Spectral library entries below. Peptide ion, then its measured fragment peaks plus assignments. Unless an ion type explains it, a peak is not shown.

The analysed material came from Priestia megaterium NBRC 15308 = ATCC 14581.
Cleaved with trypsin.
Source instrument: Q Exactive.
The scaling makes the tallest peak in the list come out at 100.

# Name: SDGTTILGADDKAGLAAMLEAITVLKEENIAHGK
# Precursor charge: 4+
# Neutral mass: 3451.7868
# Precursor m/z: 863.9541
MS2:
* 314.170  19 = int LEA
* 341.191  49 = y3
* 343.125  19 = b4-H2O
* 412.230  31 = y4
* 444.171  20 = b5-H2O
* 557.253  23 = b6-H2O
* 639.355  22 = y6
* 768.401  25 = y7
* 879.438  28 = y8-H2O
* 897.441  66 = y8
* 1025.538  82 = y9
* 1138.618  100 = y10
* 1237.689  39 = y11
* 1338.734  100 = y12
* 1451.828  28 = y13
* 1522.855  18 = y14
* 1651.903  42 = y15
* 1967.055  42 = y18
* 2038.089  43 = y19
* 2208.199  36 = y21
* 2279.245  38 = y22
* 2765.452  17 = y27
* 2878.541  29 = y28
END
Match probability: 0.99

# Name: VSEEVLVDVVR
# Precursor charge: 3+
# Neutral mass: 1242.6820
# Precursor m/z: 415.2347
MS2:
* 72.081  36 = immonium V
* 84.045  2 = immonium E-H2O
* 86.097  100 = immonium L/I
* 175.119  3 = y1
* 187.107  2 = b2
* 274.186  2 = y2
* 373.257  2 = y3
* 488.283  1 = y4
END
Match probability: 0.95

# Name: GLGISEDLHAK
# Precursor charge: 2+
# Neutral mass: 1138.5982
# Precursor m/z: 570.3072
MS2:
* 84.045  15 = immonium E-H2O
* 84.081  9 = immonium K-NH3
* 86.097  100 = immonium L/I
* 110.071  9 = immonium H
* 129.102  8 = y1-H2O
* 130.086  3 = y1-NH3
* 143.118  73 = a2
* 147.113  5 = y1
* 171.112  24 = b2
* 201.123  7 = y2-NH3
* 209.103  4 = int HA
* 218.150  4 = y2
* 228.134  16 = b3
* 355.210  5 = y3
* 468.291  3 = y4
* 799.390  8 = y7
END
Match probability: 0.99